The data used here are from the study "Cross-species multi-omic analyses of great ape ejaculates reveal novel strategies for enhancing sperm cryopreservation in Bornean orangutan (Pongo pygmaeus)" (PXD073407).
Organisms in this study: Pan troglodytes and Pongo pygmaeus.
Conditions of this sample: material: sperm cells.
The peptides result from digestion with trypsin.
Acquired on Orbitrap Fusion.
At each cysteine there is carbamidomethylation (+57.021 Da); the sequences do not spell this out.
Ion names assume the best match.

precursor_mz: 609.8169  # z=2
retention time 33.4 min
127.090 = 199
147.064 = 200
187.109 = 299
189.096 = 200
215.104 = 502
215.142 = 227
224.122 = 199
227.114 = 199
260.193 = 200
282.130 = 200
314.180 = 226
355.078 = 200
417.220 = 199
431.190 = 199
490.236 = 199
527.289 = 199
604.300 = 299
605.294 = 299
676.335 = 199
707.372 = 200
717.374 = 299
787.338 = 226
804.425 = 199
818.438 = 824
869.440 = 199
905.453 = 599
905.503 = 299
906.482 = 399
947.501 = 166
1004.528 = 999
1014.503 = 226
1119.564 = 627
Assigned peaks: 1004.528 = y9; 818.438 = y7; 1119.564 = y10; 905.453 = y8; 215.104 = b2; 187.109 = a2; 604.300 = y5; 717.374 = y6; 215.142 = int. TL
Peptide candidates: {"VDVSTLNVEDK": 0.99}
Modifications: none | Calculated mass: 1217.6139 Da | Mass error: +4.3 ppm | Bond coverage: 6 of 10 | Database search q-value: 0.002 | Measured neutral mass: 1217.619 Da | Cleavage: one end was not made by the enzyme